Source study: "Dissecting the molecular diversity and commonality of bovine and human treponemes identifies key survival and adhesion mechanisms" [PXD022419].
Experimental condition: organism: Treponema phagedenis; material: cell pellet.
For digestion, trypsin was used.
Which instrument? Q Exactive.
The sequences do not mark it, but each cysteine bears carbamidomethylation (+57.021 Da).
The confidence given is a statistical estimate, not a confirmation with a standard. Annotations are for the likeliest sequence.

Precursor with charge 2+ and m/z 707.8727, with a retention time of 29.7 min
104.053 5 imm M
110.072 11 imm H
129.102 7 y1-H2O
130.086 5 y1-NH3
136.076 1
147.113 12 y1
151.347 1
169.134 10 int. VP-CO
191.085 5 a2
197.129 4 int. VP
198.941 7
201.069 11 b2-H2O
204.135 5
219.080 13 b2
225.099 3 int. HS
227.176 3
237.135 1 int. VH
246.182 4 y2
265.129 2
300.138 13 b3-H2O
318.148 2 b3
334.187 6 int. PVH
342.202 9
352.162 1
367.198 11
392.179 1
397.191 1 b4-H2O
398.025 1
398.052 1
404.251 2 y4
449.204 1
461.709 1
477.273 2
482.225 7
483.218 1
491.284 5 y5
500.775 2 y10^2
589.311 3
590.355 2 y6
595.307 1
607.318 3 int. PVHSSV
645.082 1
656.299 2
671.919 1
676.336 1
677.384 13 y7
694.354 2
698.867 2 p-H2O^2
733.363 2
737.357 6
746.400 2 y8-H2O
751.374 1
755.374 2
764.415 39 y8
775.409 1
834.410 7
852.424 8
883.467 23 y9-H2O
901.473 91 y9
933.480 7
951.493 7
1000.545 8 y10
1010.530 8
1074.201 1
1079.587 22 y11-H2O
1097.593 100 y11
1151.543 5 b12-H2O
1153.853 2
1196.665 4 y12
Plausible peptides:
1. MSVPVHSSVSGTVK | very high
Molecular formula: C60H103N17O20S
Theoretical neutral mass: 1413.7286 Da
Error: +1.6 ppm
Intensity explained: 78%
Bond coverage: 11 of 13
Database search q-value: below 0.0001
Observed mass: 1413.731 Da
Residues whose order the peaks leave open: M1-S2, G11-T12